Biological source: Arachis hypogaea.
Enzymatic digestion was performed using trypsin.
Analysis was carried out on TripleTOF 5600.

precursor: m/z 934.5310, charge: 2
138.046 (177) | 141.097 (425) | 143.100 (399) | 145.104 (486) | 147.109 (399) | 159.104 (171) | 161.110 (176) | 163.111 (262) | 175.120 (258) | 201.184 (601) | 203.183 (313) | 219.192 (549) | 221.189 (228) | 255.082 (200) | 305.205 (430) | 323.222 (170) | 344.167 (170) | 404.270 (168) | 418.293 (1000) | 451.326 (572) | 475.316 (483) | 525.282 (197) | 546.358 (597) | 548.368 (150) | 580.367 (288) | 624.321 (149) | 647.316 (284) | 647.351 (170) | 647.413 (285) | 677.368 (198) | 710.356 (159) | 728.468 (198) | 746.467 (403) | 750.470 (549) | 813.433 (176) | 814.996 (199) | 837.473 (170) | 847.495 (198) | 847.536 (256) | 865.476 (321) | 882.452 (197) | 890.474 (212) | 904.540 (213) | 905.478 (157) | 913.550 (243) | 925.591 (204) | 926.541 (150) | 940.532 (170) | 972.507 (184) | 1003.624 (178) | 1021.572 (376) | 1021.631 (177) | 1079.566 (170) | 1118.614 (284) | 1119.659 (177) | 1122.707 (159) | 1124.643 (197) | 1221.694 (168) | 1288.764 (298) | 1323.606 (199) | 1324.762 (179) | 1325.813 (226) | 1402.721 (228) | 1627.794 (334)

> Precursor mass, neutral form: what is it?
Multiplying (m/z − 1.00728) by 2 gives a neutral mass of 1867.047 Da.

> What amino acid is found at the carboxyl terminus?
K, that is, lysine.

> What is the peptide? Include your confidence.
(itraq8)-LGATVTGVDAVEK(itraq8) - near certain

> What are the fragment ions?
b1 at 418.293 | b3 at 546.358 | y1 at 451.326 | y4 at 750.470 | b2 at 475.316 | b5 at 746.467 | y7 at 1021.572 | b11 at 1288.764 | y2 at 580.367 | b4 at 647.413 | b9 at 1118.614 | b6 at 847.536 | b7 at 904.540 | b5-H2O at 728.468 | y5-H2O at 847.495 | b8 at 1003.624 | y9 at 1221.694

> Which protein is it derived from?
Ubiquinone biosynthesis O-methyltransferase, mitochondrial (COQ3, A0A444YEY0), residues 134 to 146.

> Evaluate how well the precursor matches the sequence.
Since the calculated m/z is 934.5511, the error works out to -21.5 ppm.

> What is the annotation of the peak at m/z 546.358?
m/z 546.358, ion b3, the first 3 residues (LGA), charge 1+.

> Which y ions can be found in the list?
y1, y2, y4, y7 and y9.